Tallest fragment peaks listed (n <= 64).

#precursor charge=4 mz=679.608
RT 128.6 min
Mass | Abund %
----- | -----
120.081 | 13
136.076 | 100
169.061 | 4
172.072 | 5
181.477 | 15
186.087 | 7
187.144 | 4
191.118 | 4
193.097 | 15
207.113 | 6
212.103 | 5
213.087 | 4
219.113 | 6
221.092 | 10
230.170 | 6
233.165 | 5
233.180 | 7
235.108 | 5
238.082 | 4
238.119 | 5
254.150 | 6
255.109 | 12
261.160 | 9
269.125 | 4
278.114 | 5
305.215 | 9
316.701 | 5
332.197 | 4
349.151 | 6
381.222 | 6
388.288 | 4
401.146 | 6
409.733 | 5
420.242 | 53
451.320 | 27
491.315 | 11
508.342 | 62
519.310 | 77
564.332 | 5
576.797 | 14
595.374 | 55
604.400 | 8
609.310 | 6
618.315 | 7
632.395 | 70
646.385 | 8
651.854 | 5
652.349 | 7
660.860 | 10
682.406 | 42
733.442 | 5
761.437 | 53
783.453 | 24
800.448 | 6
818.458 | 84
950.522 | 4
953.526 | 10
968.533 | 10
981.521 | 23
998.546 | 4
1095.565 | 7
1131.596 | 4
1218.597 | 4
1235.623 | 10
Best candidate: (tmtpro)-DVLEGYNGTIFAYGQTSSGK(tmtpro)
Probability: 99%
Observed mass: 2714.403 Da
Order not shown by the fragments: G8-A12, G14-Q15
Identified fragments:
451.320 → y1
508.342 → y2
595.374 → y3
682.406 → y4
783.453 → y5
968.533 → y7
1131.596 → y8
420.242 → b1
519.310 → b2
632.395 → b3
761.437 → b4
818.458 → b5
981.521 → b6
1095.565 → b7
950.522 → y7-H2O
800.448 → b5-H2O
1235.623 → b9-H2O
491.315 → a2
604.400 → a3
733.442 → a4
953.526 → a6
172.072 → internal NG
186.087 → internal GQ
191.118 → internal FA-CO
193.097 → internal GY-CO
207.113 → internal AY-CO
219.113 → internal FA
221.092 → internal GY
233.165 → internal IF-CO
235.108 → internal AY
261.160 → internal IF
278.114 → internal YN
332.197 → internal IFA
349.151 → internal YGQ
120.081 → imm(F)
136.076 → imm(Y)
305.215 → whole tag

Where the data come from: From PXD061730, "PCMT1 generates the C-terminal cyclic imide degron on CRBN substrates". The study's record names Homo sapiens and Mus musculus. Recorded for this sample: run type: fraction series; material: hippocampus; tmt channels: wild type and Crbn knockout mice (4 each); fraction: 14. Enzymatic digestion was performed using trypsin. Fragment spectra were generated by HCD and measured on Orbitrap Eclipse.